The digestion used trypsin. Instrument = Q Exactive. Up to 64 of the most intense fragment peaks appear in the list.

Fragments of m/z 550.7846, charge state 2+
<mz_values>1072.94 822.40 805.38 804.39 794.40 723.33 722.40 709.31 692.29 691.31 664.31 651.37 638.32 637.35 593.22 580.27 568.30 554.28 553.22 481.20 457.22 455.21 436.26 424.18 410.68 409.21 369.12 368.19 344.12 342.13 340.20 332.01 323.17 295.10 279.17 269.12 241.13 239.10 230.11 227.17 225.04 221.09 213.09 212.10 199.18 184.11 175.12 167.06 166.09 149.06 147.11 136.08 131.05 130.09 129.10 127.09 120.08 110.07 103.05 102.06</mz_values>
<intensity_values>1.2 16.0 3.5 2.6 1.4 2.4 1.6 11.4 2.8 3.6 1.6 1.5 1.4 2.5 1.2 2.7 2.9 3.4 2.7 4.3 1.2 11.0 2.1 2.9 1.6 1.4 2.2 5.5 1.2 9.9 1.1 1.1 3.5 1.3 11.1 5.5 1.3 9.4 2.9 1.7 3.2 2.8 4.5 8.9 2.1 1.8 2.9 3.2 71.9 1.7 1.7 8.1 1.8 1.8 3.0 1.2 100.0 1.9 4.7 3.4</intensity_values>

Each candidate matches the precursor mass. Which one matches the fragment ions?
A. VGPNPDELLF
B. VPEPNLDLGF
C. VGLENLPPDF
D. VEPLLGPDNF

(A)
b and y ions matched to peaks: 6 for A, 1 for B, 1 for C and 1 for D.

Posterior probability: 99%
Ion assignments: immonium E (102.06); immonium F (120.08); a2 (129.10); y1 (166.09); internal PN-CO (184.11); internal LL-CO (199.18); internal PN (212.10); internal PD (213.09); internal LL (227.17); internal GPN (269.12); y2 (279.17); a4 (340.20); internal PDE (342.13); b4 (368.19); internal PNPD (424.18); internal PDEL (455.21); internal PNPDE (553.22); internal PDELL (568.30); b6 (580.27); b7-H2O (691.31); b7-NH3 (692.29); b7 (709.31); a8 (794.40); b8-H2O (804.39); b8-NH3 (805.38); b8 (822.40)